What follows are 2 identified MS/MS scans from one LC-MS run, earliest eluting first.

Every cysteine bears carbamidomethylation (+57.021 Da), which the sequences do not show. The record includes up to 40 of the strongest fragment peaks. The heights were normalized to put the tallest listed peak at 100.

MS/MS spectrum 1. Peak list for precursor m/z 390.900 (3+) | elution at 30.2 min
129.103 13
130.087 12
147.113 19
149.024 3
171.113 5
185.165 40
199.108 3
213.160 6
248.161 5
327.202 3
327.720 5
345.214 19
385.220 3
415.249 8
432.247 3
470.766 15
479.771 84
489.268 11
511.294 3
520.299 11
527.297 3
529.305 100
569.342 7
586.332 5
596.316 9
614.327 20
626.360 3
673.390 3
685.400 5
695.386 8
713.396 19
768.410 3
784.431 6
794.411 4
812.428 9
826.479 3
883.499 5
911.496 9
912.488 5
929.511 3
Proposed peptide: LVERALGSPTK [99%]
Calculated mass: 1169.6768 Da | Explained intensity: 75% | From protein: N-acetylneuraminate-9-phosphate synthase (NANS, Q9NR45)
Ions assigned:
129.103 13 y1-H2O
130.087 12 y1-NH3
147.113 19 y1
149.024 3 n/a
171.113 5 int LG
185.165 40 a2
199.108 3 int PT
213.160 6 b2
248.161 5 y2
327.202 3 y3-H2O
327.720 5 n/a
345.214 19 y3
385.220 3 precursor-NH3+++
415.249 8 y8++
432.247 3 y4
470.766 15 y9-H2O++
479.771 84 y9++
489.268 11 y5
511.294 3 n/a
520.299 11 y10-H2O++
527.297 3 n/a
529.305 100 y10++
569.342 7 b5
586.332 5 n/a
596.316 9 n/a
614.327 20 n/a
626.360 3 n/a
673.390 3 y7
685.400 5 n/a
695.386 8 n/a
713.396 19 n/a
768.410 3 n/a
784.431 6 n/a
794.411 4 n/a
812.428 9 n/a
826.479 3 b8
883.499 5 n/a
911.496 9 n/a
912.488 5 n/a
929.511 3 n/a

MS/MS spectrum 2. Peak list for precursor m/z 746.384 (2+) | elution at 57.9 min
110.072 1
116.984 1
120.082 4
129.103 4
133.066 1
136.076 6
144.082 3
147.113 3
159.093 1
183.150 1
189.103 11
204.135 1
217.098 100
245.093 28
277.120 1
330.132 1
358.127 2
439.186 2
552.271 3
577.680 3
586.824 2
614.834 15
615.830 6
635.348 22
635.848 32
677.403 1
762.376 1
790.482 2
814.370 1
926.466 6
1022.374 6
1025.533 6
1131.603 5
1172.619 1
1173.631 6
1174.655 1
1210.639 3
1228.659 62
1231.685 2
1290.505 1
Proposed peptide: [+43.0058]-GYPPEDIFNLVGK [90%]
Calculated mass: 1490.7405 Da | Explained intensity: 31% | From protein: N-acetylneuraminate-9-phosphate synthase (NANS, Q9NR45)
Ions assigned:
110.072 1 n/a
116.984 1 n/a
120.082 4 imm. F
129.103 4 y1-H2O
133.066 1 n/a
136.076 6 imm. Y
144.082 3 n/a
147.113 3 y1
159.093 1 n/a
183.150 1 n/a
189.103 11 n/a
204.135 1 y2
217.098 100 n/a
245.093 28 n/a
277.120 1 n/a
330.132 1 n/a
358.127 2 n/a
439.186 2 int PPED
552.271 3 int PPEDI
577.680 3 n/a
586.824 2 n/a
614.834 15 y11++
615.830 6 n/a
635.348 22 n/a
635.848 32 n/a
677.403 1 y6
762.376 1 n/a
790.482 2 y7
814.370 1 n/a
926.466 6 n/a
1022.374 6 n/a
1025.533 6 n/a
1131.603 5 y10
1172.619 1 n/a
1173.631 6 n/a
1174.655 1 n/a
1210.639 3 y11-H2O
1228.659 62 y11
1231.685 2 n/a
1290.505 1 n/a

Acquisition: Species of origin: Homo sapiens. Protease used: trypsin. The peptide ions were fragmented by HCD.